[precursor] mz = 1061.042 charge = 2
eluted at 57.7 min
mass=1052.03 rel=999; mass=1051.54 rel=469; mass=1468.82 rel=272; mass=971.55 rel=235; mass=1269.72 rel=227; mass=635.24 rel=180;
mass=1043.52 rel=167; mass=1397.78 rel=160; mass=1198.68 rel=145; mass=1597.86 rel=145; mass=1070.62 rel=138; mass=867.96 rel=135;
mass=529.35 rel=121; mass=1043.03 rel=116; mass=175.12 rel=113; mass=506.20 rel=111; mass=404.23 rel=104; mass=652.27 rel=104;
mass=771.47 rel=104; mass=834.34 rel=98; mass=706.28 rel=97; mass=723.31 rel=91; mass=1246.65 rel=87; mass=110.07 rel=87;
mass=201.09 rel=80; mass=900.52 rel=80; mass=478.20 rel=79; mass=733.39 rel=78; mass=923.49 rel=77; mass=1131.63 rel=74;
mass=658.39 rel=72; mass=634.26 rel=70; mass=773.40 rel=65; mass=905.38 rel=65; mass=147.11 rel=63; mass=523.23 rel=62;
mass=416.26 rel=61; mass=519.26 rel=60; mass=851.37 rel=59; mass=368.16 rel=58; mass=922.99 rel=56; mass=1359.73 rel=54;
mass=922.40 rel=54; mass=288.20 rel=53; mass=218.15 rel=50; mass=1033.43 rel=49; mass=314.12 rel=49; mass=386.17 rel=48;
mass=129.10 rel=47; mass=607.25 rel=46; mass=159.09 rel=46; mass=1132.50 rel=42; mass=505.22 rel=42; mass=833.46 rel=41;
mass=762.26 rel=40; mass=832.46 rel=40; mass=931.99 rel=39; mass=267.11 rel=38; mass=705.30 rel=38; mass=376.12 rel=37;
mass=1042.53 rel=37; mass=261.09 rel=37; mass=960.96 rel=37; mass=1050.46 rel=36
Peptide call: QEQHEAQAQVAELELQLR with an M+1 precursor
ID confidence: high
Modifications: none
Chemical formula: C89H146N28O32
Monoisotopic mass: 2119.0658 Da
Order taken from the database: Q1-E2
Peak identities: 1052.03 parent-NH3++ | 1051.54 parent-H2O++ | 1468.82 y13 | 971.55 y8 | 1269.72 y11 | 635.24 b5-NH3 | 1397.78 y12 | 1198.68 y10 | 1597.86 y14 | 1070.62 y9 | 867.96 y15++ | 529.35 y4 | 175.12 y1 | 506.20 b4-NH3 | 652.27 b5 | 771.47 y6 | 834.34 b7-NH3 | 706.28 b6-NH3 | 723.31 b6 | 110.07 imm H | 201.09 int(EA) | 900.52 y7 | 923.49 y16-H2O++ iso1 | 658.39 y5 | 634.26 b5-H2O | 905.38 b8-NH3 | 523.23 b4 | 416.26 y3 | 851.37 b7 | 368.16 b3-H2O | 922.99 y16-H2O++ | 922.40 b8 | 288.20 y2 | 1033.43 b9-NH3 | 386.17 b3 | 1132.50 b10-NH3 | 505.22 b4-H2O | 931.99 y16++ | 267.11 int(HE) | 705.30 b6-H2O | 1050.46 b9

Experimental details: The sample was obtained from Homo sapiens. Recorded for this sample: material: kidney tissue; method: LC-MS/MS, Q Exactive HF. Proteins were digested with trypsin. Precursor fragmentation: HCD.